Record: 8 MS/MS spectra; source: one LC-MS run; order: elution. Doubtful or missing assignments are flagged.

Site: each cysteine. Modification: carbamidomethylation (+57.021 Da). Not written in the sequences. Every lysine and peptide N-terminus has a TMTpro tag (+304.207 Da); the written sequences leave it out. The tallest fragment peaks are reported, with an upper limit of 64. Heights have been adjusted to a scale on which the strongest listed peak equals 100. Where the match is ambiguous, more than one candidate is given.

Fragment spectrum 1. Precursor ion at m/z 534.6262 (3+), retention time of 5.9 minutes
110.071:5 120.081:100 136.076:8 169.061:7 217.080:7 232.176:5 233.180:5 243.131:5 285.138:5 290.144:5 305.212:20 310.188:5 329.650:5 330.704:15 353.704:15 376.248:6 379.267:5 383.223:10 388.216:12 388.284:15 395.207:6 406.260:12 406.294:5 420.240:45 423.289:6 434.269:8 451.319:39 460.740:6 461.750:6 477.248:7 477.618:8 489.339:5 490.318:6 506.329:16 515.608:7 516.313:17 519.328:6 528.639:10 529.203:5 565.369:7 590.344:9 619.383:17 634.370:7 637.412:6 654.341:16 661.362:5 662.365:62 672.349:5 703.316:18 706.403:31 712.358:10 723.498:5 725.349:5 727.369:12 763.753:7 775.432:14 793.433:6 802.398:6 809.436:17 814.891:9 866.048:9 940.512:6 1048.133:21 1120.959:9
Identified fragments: y1 451.319; y4 706.403; y4(2+) 353.704; y5 793.433; b1 420.240; b3 662.365; b4 809.436; y5-H2O 775.432; y5-H2O(2+) 388.216; y6-H2O(2+) 461.750; a3 634.370; int. LE 243.131; imm F 120.081; intact tag 305.212
Plausible peptides:
* DLEFSDT[Dehydrated]GK, 0.50
* DLEFSD[Dehydrated]TGK, 0.30
* DLEFS[Dehydrated]DTGK, 0.10

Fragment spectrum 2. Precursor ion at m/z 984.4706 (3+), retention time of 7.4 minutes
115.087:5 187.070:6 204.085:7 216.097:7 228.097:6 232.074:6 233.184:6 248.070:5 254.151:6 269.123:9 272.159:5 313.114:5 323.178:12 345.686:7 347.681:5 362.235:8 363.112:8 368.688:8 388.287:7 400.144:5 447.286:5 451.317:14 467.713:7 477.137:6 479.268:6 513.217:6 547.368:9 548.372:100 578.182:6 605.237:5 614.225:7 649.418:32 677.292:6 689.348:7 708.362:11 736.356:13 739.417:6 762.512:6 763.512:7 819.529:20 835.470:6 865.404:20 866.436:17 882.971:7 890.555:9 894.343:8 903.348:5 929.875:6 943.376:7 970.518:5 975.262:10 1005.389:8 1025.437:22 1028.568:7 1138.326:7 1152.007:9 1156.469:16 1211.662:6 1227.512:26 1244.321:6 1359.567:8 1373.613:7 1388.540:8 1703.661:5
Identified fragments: y1 451.317; y2 548.372; y3 649.418; y4 762.512; y5 819.529; y6 890.555; b1 362.235; b4 736.356; b5 865.404; b6 1025.437; b7 1156.469; b8 1227.512; a4 708.362; int. AC 232.074; int. CS 248.070; int. GLT-H2O 254.151; int. GLT 272.159; int. CMA 363.112; y4 isotope 763.512
Plausible peptides:
* GDCVECMACSDN[Deamidated]TVRAGLTPK at M+1, 0.90

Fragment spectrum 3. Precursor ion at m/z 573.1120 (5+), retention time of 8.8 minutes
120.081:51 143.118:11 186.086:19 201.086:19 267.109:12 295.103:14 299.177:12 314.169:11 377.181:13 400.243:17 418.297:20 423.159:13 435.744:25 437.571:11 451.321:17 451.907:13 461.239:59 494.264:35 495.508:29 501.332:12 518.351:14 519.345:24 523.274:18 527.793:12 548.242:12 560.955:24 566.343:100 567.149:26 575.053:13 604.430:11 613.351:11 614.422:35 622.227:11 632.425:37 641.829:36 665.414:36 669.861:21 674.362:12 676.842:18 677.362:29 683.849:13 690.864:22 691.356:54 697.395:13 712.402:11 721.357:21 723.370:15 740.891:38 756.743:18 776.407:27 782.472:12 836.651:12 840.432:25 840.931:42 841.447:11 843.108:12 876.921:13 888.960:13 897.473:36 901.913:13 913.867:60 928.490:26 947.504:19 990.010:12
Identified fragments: y1 451.321; y2 566.343; y3 665.414; b4(2+) 435.744; b8(2+) 641.829; b9(2+) 691.356; b9(3+) 461.239; b10(2+) 740.891; b10(3+) 494.264; b11(2+) 776.407; b12(2+) 840.931; b12(3+) 560.955; b13(2+) 897.473; b15(2+) 990.010; b13-NH3(2+) 888.960; int. QG 186.086; int. AE 201.086; int. AEL 314.169; imm F 120.081
Plausible peptides:
* R[Deamidated]DRHPEEGVVAELQGFAVDK, 0.60
* RDR[Deamidated]HPEEGVVAELQGFAVDK, 0.20

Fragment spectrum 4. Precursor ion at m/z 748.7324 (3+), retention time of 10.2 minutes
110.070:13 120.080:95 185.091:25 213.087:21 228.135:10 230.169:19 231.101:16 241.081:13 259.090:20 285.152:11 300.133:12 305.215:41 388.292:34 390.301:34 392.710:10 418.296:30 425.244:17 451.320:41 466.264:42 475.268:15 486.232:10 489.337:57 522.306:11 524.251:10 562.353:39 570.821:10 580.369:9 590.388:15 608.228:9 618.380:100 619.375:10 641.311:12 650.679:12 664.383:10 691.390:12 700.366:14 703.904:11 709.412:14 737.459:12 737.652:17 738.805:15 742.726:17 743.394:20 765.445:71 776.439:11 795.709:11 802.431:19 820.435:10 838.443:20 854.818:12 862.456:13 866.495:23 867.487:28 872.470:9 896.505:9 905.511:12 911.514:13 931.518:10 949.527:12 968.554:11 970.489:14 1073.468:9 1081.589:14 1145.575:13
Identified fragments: y1 451.320; y2 580.369; y3 709.412; y4 838.443; b1 418.296; b2 489.337; b3 618.380; b4 765.445; b5 866.495; b6 949.527; y2-H2O 562.353; y3-H2O 691.390; y4-H2O 820.435; b6-H2O 931.518; a1 390.301; a3 590.388; p-H2O(3+) 742.726; int. TT[Dehydrated] 185.091; int. NL 228.135; int. EE-H2O 241.081; int. EE 259.090; imm F 120.080; intact tag 305.215
Plausible peptides:
* IAEFTT[Dehydrated]NLTEEEEK, 0.60
* IAEFTTNLT[Dehydrated]EEEEK, 0.15
* IAEFTTNLTE[Dehydrated]EEEK, 0.05

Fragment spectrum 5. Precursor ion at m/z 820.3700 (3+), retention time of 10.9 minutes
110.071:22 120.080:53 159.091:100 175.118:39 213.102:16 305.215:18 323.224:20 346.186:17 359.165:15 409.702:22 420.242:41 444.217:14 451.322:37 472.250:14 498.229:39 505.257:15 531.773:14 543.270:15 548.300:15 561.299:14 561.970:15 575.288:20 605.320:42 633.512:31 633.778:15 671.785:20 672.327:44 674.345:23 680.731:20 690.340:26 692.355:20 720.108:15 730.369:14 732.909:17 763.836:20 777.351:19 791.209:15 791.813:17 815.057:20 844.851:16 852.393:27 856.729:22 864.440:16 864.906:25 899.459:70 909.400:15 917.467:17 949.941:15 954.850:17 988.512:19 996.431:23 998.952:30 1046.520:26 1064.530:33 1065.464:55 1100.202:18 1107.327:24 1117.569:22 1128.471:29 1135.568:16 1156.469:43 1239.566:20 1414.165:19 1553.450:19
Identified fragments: none made
Plausible peptides: none found

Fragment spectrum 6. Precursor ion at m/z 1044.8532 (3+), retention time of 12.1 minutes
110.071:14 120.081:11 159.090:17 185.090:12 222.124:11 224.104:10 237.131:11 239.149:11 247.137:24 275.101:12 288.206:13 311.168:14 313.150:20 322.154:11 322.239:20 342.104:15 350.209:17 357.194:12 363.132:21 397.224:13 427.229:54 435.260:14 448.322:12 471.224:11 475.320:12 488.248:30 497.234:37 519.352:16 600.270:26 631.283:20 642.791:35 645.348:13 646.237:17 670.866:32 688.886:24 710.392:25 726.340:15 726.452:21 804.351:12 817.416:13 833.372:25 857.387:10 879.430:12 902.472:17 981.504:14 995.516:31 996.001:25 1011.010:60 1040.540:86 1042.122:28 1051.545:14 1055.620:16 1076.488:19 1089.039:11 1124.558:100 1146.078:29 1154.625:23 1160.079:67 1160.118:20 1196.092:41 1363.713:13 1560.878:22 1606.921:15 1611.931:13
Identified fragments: y2 247.137; y5 488.248; b4 645.348; b8 1055.620; b11(2+) 688.886; b13 1560.878; b17(2+) 996.001; b18(2+) 1089.039; b19(2+) 1124.558; b20(2+) 1160.079; y5-NH3 471.224; y8-NH3 726.340; int. AAAP 311.168; int. PGSA 313.150; int. PSPGSA 497.234; imm H 110.071; imm W 159.090
Plausible peptides:
* AGPDLPSLPSHALEDEGWAAAAPSPGSAR[Deamidated], 0.40

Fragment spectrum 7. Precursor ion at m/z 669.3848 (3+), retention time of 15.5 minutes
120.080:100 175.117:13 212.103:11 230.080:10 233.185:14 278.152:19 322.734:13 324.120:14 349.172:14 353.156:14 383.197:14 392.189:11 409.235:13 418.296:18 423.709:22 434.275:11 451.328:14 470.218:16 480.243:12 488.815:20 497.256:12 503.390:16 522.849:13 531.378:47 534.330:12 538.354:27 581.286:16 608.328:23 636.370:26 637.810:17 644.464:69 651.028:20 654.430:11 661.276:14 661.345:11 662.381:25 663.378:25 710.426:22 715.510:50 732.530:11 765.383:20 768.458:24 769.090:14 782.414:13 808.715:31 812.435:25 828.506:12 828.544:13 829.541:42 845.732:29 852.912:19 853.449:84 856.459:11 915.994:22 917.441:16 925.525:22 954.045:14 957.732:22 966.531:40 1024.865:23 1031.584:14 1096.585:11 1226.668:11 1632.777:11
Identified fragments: y1 175.117; y7(2+) 423.709; y8 917.441; b1 418.296; b2 531.378; b3 644.464; b4 715.510; b5 829.541; y7-CH4SO 782.414; y8-CH4SO 853.449; y9-CH4SO 966.531; y11-NH3(2+) 637.810; a2 503.390; p-H2O(3+) 663.378; imm F 120.080
Plausible peptides:
* ILLANFLAQT[Dehydrated]EALM[Oxidation]R, 0.60
* ILLANFLAQTE[Dehydrated]ALM[Oxidation]R, 0.30

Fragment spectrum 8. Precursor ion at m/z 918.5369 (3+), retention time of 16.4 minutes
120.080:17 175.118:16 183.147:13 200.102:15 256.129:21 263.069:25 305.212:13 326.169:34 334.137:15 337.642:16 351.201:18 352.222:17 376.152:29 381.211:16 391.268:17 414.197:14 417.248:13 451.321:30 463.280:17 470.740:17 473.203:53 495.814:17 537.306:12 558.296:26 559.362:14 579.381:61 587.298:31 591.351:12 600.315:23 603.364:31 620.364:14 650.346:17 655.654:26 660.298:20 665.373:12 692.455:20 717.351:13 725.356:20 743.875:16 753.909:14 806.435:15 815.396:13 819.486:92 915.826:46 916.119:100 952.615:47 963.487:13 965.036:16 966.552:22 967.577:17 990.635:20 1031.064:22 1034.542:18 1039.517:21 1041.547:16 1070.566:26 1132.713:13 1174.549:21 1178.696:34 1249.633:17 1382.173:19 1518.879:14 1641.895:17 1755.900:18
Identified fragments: y1 451.321; y3 579.381; y4 692.455; y7 990.635; y7(2+) 495.814; b5 819.486; b6 966.552; a1 391.268; imm F 120.080; intact tag 305.212
Plausible peptides:
* NSTIVFPLPIDM[Oxidation]LQGIIGAK at M+2, 0.35
* NSTIVFPLP[Oxidation]IDMLQGIIGAK at M+2, 0.05
* NSTIVFP[Oxidation]LPIDMLQGIIGAK at M+2, 0.05

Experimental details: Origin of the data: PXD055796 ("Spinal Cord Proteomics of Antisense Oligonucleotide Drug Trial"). This sample is of Homo sapiens origin. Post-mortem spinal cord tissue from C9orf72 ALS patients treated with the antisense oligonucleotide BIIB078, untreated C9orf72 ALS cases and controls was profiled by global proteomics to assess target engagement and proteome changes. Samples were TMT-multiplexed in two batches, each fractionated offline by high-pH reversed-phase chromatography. Experimental condition: run type: fraction series; material: spinal cord tissue; extract: high-pH reversed-phase peptide fraction; fraction: 62. Enzymatic digestion was performed using trypsin. The mass spectrometer used was Orbitrap Astral, with HCD as the fragmentation method.